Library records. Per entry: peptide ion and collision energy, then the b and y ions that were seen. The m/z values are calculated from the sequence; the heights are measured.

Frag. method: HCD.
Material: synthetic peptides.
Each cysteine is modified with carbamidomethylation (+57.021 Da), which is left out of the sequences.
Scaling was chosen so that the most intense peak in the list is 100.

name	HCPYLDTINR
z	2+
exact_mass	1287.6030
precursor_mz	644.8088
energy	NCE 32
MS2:
(175.119 5) "y1",
(289.162 2) "y2",
(298.097 55) "b2",
(402.246 1) "y3",
(496.264 1) "y8^2",
(503.294 14) "y4",
(576.279 3) "y9^2",
(618.321 6) "y5",
(731.405 6) "y6",
(786.324 2) "b6",
(894.468 6) "y7",
(991.521 100) "y8",
(1151.551 13) "y9"
END

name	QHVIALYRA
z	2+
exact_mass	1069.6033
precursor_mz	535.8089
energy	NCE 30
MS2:
(246.156 3) "y2",
(266.125 25) "b2",
(365.193 21) "b3",
(409.219 14) "y3",
(471.780 23) "y8^2",
(478.277 1) "b4",
(491.285 12) "b8^2",
(522.303 28) "y4",
(549.314 1) "b5",
(593.341 75) "y5",
(706.425 100) "y6",
(805.493 93) "y7",
(825.462 1) "b7"
END

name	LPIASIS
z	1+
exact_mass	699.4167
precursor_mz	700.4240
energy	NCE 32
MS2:
(211.144 100) "b2",
(219.134 6) "y2",
(324.228 44) "b3",
(377.203 5) "y4",
(395.265 67) "b4",
(482.297 58) "b5",
(587.340 20) "y6",
(595.381 15) "b6"
END

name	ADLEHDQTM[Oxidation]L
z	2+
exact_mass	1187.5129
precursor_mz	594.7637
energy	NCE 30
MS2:
(132.102 49) "y1",
(187.071 30) "b2",
(279.137 77) "y2",
(300.155 18) "b3",
(380.185 24) "y3",
(455.699 35) "b8^2",
(529.216 25) "b9^2",
(566.257 22) "b5",
(623.271 7) "y5",
(681.284 30) "b6",
(760.329 10) "y6",
(809.342 70) "b7",
(889.372 13) "y7",
(910.390 100) "b8",
(1002.456 12) "y8",
(1057.426 35) "b9"
END

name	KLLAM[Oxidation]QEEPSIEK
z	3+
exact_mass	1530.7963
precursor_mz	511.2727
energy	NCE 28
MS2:
(147.113 5) "y1",
(242.186 5) "b2",
(276.155 8) "y2",
(287.166 30) "y5^2",
(351.204 5) "b6^2",
(355.270 17) "b3",
(389.239 4) "y3",
(415.726 9) "b7^2",
(426.307 27) "b4",
(476.271 7) "y4",
(480.247 4) "b8^2",
(553.755 4) "y9^2",
(573.324 100) "y5",
(589.274 4) "y10^2",
(701.401 12) "b6",
(702.367 25) "y6",
(830.444 10) "b7",
(831.409 15) "y7",
(959.487 9) "b8"
END

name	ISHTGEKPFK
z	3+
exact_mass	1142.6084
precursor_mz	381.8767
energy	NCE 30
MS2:
(147.113 38) "y1",
(196.121 13) "y3^2",
(201.123 14) "b2",
(294.181 31) "y2",
(338.182 9) "b3",
(391.234 100) "y3",
(403.724 10) "y7^2",
(439.230 2) "b4",
(472.253 32) "y8^2",
(515.769 65) "y9^2",
(519.329 16) "y4",
(625.294 2) "b6",
(705.393 41) "y6",
(806.441 78) "y7"
END